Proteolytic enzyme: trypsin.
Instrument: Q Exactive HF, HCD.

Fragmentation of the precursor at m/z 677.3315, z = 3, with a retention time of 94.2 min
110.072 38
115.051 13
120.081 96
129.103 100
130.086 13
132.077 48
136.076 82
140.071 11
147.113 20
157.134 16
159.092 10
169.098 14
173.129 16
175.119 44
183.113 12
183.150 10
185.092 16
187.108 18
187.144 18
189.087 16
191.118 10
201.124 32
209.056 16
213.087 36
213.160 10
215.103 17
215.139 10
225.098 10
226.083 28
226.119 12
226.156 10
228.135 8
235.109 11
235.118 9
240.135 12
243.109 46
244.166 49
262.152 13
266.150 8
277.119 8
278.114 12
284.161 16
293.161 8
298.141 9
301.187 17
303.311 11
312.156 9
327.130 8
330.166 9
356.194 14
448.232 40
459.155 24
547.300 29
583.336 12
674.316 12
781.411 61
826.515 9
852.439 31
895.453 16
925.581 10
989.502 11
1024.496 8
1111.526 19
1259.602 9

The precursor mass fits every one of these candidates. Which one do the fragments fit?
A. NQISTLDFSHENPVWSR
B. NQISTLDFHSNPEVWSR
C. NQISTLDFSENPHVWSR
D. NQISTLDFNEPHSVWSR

C, namely NQISTLDFSENPHVWSR.

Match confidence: 99%
Identified fragments: y1 +R 175.119, y2 +S 262.152, y3 +W 448.232, y4 +V 547.300, y6 +PH 781.411, y7 +N 895.453, y8 +E 1024.496, y9 +S 1111.526, b2 +NQ 243.109, b3 +I 356.194, b2-H2O 225.098, b2-NH3 226.083, internal-TLD-H2O 312.156, internal-TLD 330.166, imm(H) 110.072, imm(F) 120.081, imm(W) 159.092